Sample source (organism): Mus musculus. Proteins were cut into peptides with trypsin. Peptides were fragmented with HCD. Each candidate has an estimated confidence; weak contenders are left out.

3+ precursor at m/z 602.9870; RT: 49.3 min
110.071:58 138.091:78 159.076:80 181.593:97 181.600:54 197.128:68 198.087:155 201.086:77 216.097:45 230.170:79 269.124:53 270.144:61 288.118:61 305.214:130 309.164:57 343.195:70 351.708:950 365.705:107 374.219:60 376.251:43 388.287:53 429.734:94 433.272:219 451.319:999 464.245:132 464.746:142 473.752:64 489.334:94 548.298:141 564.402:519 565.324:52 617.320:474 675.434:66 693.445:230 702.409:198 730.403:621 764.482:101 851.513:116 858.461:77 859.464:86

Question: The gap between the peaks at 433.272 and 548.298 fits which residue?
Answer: A residue mass of 115.027, that of aspartate (D), matches the observed gap of 115.026.

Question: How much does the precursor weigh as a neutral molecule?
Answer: 1805.939 Da, found by subtracting 1.00728 from the m/z and multiplying the difference by 3.

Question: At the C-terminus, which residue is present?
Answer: Residue: lysine (K).

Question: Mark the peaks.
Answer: 159.076 int(SA), 198.087 int(QS-H2O), 201.086 int(AE), 216.097 int(QS), 288.118 int(SAE), 305.214 intact tag, 433.272 b1, 451.319 y1, 548.298 b2, 564.402 y2, 617.320 b3-H3PO4, 675.434 y3-H2O, 693.445 y3, 730.403 b4-H3PO4, 764.482 y4, 851.513 y5, 858.461 b5-H3PO4

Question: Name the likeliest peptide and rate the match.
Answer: [TMTpro]-QDS[Phospho]IQSAELK[TMTpro] (very high, 99%)

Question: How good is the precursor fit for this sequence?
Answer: theoretical_mz=602.9880; error=-1.6 ppm.